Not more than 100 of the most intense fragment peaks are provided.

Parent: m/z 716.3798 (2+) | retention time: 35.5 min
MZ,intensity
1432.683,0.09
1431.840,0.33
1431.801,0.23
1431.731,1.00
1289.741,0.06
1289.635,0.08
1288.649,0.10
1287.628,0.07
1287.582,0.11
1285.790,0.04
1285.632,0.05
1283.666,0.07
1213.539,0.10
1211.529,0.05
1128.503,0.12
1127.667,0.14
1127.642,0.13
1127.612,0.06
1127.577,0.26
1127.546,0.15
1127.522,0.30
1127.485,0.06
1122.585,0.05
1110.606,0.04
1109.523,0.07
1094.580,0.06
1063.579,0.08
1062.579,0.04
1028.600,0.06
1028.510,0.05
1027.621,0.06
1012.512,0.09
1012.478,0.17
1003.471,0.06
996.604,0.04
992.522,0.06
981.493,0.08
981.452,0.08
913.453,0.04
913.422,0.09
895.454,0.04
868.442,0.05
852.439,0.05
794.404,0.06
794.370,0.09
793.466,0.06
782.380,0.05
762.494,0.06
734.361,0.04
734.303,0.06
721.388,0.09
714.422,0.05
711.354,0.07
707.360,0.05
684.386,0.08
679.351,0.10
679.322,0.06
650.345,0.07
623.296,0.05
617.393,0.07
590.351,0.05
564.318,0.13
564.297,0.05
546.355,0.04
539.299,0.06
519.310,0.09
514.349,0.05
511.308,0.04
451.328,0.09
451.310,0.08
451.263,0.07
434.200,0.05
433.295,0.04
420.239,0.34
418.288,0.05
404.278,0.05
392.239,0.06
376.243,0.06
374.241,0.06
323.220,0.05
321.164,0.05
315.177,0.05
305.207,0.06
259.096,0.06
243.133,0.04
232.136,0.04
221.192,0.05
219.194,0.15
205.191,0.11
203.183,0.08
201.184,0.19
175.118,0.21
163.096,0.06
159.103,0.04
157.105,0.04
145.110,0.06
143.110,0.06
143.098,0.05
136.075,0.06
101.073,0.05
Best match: [+304.2054]-DVMAMELYR
Conf.: strong
Alternative assignments: none
Modified residues: an iTRAQ 8-plex tag on the N-terminus
Monoisotopic mass: 1430.7205 Da
Precursor error: +17.2 ppm
Backbone bonds with an ion: 7 of 8
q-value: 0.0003
Source protein: Ring finger protein 213 (RNF213, A0ABI7Z923)
Peak labels: 136.075: Imm-Y, 175.118: y1, 392.239: a1, 420.239: b1, 451.263: y3, 519.310: b2, 650.345: b3, 707.360: parent-H2O(2+), 711.354: y5, 721.388: b4, 782.380: y6, 852.439: b5, 913.422: y7, 981.452: b6, 1012.512: y8, 1431.731: parent

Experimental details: The sample was prepared from Felis catus. Sample details: time: 7 days post-infection. The digest was prepared with trypsin. Acquisition instrument: TripleTOF 5600.